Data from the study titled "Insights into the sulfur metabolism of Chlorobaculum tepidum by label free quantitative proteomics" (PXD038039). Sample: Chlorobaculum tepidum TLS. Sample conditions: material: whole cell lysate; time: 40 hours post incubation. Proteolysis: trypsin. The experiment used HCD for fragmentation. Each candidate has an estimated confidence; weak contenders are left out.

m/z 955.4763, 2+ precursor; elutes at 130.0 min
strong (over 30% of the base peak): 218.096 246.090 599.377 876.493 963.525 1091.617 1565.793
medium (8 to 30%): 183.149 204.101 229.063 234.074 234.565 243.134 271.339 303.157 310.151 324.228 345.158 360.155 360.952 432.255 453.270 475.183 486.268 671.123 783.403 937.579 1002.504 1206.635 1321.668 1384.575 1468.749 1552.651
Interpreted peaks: 432.255 y4; 876.493 y8; 963.525 y9; 1091.617 y10; 1206.635 y11; 1321.668 y12; 1468.749 y13; 1565.793 y14; 783.403 y14++; 246.090 b2; 345.158 b3; 229.063 b2-NH3; 218.096 a2; 360.155 PFD internal; 475.183 PFDD internal
Sequence: NMVPFDDKSPFVTSGIR
ID confidence: high
Lower-ranked matches: none
Error: -1.2 ppm | Explained intensity: 62% | Backbone bonds with an ion: 9 of 16 | Species: Chlorobaculum tepidum